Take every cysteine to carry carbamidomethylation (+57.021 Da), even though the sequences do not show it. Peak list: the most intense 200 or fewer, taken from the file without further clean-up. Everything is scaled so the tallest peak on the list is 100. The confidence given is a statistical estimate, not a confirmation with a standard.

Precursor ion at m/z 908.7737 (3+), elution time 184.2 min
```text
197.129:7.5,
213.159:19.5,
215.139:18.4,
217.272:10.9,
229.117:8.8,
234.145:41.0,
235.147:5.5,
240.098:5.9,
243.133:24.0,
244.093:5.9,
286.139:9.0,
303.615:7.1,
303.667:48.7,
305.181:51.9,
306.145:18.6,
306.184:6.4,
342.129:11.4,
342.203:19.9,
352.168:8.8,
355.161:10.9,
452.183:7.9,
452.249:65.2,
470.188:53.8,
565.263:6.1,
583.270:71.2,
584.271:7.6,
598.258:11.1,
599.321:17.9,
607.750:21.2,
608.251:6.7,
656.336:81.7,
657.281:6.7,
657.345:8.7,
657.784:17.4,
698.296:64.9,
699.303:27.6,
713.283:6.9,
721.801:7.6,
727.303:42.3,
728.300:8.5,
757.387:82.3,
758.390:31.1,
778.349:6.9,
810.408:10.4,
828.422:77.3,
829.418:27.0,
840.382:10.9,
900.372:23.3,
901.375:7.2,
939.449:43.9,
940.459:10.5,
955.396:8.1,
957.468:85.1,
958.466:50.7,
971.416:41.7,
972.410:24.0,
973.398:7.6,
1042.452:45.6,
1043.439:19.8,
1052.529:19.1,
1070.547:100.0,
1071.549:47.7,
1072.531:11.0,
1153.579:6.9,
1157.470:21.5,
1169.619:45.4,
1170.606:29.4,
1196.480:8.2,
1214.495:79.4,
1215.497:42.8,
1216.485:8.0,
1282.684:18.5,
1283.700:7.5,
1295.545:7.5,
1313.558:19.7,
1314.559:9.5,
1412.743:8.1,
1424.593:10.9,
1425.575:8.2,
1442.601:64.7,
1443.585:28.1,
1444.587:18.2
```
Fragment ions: 234.145 is y2, 305.181 is y3, 452.249 is y4, 599.321 is y5, 656.336 is y6, 757.387 is y7, 828.422 is y8, 957.468 is y9, 1070.547 is y10, 1169.619 is y11, 342.129 is b3, 470.188 is b4, 583.270 is b5, 698.296 is b6, 900.372 is b7, 971.416 is b8, 1042.452 is b9, 1157.470 is b10, 1214.495 is b11, 1313.558 is b12, 1442.601 is b13, 810.408 is y8-H2O, 939.449 is y9-H2O, 1052.529 is y10-H2O, 452.183 is b4-H2O, 565.263 is b5-H2O, 1196.480 is b11-H2O, 1295.545 is b12-H2O, 1424.593 is b13-H2O, 1425.575 is b13-NH3, 213.159 is internal IV, 215.139 is internal EI-CO, 229.117 is internal ID, 243.133 is internal EI, 244.093 is internal ADG, 286.139 is internal GVE, 306.145 is internal TGF, 342.203 is internal VEI, 355.161 is internal PEQ, 235.147 is y2 iso1, 306.184 is y3 iso1, 584.271 is b5 iso1, 657.345 is y6 iso1, 699.303 is b6 iso1, 758.390 is y7 iso1, 829.418 is y8 iso1, 901.375 is b7 iso1, 940.459 is y9-H2O iso1, 958.466 is y9 iso1, 1071.549 is y10 iso1, 1215.497 is b11 iso1, 1314.559 is b12 iso1
Candidates, best first:
* DPEQIDW[Oxidation]AADGVEIVLEATGFFASK, probability 0.85
* something else, probability 0.15
Calculated monoisotopic mass: 2723.2966 Da
Precursor error: +1.0 ppm
Stretches of unproven order: D1-E3, S24-K25

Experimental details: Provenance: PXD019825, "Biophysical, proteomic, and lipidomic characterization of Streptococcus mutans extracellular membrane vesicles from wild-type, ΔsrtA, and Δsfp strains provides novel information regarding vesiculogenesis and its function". Taxon: Streptococcus mutans serotype C. Conditions of this sample: material: cytoplasmic membrane; medium: Terleckyj defined medium; genotype: wild type. Digestion of the proteins employed trypsin. Measured on Q Exactive HF.